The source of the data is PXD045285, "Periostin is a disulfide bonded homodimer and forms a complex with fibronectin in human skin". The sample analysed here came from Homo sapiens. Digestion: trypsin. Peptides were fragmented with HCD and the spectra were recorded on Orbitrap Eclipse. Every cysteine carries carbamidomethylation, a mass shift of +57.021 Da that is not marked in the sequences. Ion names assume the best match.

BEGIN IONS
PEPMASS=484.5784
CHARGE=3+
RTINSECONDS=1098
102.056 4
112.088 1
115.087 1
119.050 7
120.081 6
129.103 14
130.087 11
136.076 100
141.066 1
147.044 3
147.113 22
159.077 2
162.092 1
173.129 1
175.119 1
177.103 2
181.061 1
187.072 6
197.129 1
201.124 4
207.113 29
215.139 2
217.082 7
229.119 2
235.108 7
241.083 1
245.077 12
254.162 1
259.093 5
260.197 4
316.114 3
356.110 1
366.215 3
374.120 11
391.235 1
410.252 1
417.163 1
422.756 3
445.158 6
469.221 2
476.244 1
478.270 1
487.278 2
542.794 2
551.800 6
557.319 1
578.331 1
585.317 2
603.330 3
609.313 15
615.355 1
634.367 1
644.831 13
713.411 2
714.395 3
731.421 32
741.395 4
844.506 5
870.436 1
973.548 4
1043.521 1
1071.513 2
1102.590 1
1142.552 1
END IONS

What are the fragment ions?
Y immonium 136.076
y(6) 731.421
a(2) 207.113
y(1) 147.113
y(10)++ 609.313
y(1)-H2O 129.103
y(11)++ 644.831
internal DE 245.077
y(1)-NH3 130.087
internal DEE 374.120
b(2) 235.108
internal DE-CO 217.082
y(9)++ 551.800
F immonium 120.081
internal AD 187.072
internal ADEE 445.158
y(7) 844.506
internal EE 259.093
y(8) 973.548
E immonium 102.056
internal ADE 316.114
y(6)++ 366.215
y(6)-NH3 714.395
y(7)++ 422.756
y(9)-H2O++ 542.794
internal AD-CO 159.077
y(6)-H2O 713.411
internal PRSPF 585.317
y(8)++ 487.278
y(3) 391.235
internal EE-H2O 241.083
internal PR 254.162
y(4) 478.270
y(5) 634.367
R-NH3 immonium 112.088
internal DEE-H2O 356.110
y(9) 1102.590

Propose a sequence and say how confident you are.
#1 YADEEIPRSPFK 0.99

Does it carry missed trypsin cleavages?
Cleavage was missed after R8, for a total of 1.

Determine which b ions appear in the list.
b2.

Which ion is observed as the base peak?
The peak at m/z 136.076 is assigned to Y immonium, which represents the immonium ion of tyrosine.